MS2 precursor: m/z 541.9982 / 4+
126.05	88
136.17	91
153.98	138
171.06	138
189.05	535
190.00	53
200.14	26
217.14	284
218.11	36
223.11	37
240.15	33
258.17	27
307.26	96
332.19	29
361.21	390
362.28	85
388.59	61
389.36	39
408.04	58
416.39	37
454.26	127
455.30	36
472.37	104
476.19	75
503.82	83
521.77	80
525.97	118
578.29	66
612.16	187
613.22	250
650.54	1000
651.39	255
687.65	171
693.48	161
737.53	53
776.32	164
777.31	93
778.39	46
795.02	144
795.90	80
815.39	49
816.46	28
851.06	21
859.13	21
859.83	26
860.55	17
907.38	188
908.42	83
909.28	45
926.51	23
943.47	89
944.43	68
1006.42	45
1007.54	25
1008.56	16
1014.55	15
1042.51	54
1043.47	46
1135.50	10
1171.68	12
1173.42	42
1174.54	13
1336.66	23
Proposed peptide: SEDTAREIEQVMYHDWR
Posterior probability: 0.99
Mods: none | Chemical formula: C92H137N27O32S | Monoisotopic mass: 2163.9644 Da | Precursor mass error: -0.3 ppm | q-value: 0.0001 | Organism: Mus musculus | Neutral mass: 2163.964 Da
Peak labels: 361.21 is y2; 476.19 is y3; 613.22 is y4; 307.26 is y4++; 776.32 is y5; 388.59 is y5++; 907.38 is y6; 454.26 is y6++; 1006.42 is y7; 503.82 is y7++; 578.29 is y13+++; 612.16 is y14+++; 650.54 is y15+++; 693.48 is y16+++; 217.14 is b2; 332.19 is b3; 189.05 is a2; 136.17 is imm Y; 362.28 is y2 iso1; 777.31 is y5 iso1; 908.42 is y6 iso1; 1007.54 is y7 iso1

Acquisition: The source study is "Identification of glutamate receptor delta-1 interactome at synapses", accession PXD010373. Sample from Mus musculus. Recorded for this sample: strain: Swiss; material: brain synaptic membrane fraction; time: postnatal day 15; extract: immunoprecipitation, on-bead tryptic digest. The peptides result from digestion with trypsin. The measurements used Orbitrap Fusion Lumos as the mass spectrometer and HCD for fragmentation. The fragment scans are low resolution (about ±0.5 m/z).